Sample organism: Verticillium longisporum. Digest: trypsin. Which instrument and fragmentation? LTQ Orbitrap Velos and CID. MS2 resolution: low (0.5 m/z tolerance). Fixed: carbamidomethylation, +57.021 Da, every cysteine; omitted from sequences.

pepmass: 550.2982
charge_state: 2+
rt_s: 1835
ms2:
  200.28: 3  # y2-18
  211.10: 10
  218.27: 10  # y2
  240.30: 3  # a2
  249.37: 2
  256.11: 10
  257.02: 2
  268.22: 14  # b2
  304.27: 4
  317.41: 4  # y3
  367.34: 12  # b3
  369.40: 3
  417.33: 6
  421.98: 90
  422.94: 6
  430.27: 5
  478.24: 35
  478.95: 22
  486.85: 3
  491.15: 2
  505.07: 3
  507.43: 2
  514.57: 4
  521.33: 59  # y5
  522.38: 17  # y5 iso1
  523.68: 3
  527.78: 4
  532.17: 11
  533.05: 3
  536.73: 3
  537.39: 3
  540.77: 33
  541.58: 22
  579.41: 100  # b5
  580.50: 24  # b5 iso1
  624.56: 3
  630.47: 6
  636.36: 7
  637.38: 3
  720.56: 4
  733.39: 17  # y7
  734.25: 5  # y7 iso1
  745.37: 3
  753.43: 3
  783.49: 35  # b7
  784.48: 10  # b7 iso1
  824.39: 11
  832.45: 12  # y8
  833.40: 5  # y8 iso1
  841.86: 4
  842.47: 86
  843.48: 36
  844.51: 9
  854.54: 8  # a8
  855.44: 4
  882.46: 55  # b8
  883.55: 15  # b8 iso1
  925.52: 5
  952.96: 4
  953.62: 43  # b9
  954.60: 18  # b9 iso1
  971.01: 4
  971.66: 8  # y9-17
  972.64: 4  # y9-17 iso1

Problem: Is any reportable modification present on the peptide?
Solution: Yes. Mods: cyclisation to pyroglutamate on the N-terminus.

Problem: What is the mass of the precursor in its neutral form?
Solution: The calculation (m/z − 1.00728) × 2 returns 1098.582 Da.

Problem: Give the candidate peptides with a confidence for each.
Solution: (-17.03)-QRVPDGFVAK (confidence 0.99)

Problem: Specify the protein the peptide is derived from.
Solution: beta-glucosidase (BN1708_005852, A0A0G4MEI7), residues 27 to 36 (shared; other genes: 6).